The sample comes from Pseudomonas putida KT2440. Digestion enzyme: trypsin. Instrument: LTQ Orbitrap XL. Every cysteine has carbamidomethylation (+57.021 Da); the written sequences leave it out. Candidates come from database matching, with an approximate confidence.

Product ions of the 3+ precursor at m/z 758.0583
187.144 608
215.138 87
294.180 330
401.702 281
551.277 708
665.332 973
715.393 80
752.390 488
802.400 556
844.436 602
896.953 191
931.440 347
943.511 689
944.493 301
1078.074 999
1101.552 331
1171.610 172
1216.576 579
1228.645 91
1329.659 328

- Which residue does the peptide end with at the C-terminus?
  K, lysine.

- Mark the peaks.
  * 294.18 = y2 +FK
* 665.33 = y5 +GQW
* 802.40 = y6 +H
* 401.70 = y6++
* 931.44 = y7 +E
* 1101.55 = y9 +GL
* 551.28 = y9++
* 1216.58 = y10 +D
* 1329.66 = y11 +L
* 715.39 = b7
* 844.44 = b8 +E
* 943.51 = b9 +V
* 1171.61 = b11 +LD
* 1228.65 = b12 +G
* 896.95 = b17++
* 752.39 = precursor-NH3+++
* 187.14 = int. IT-CO
* 215.14 = int. IT

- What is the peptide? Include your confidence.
  KGTVITDEVLDGLEHGQWFK
Probability: 0.99

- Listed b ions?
  b7, b8, b9, b11, b12 and b17.

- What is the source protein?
  DNA-directed RNA polymerase subunit beta (rpoB, Q88QP2), residues 997 to 1016.

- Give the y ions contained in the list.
  y2, y5, y6, y7, y9, y10 and y11.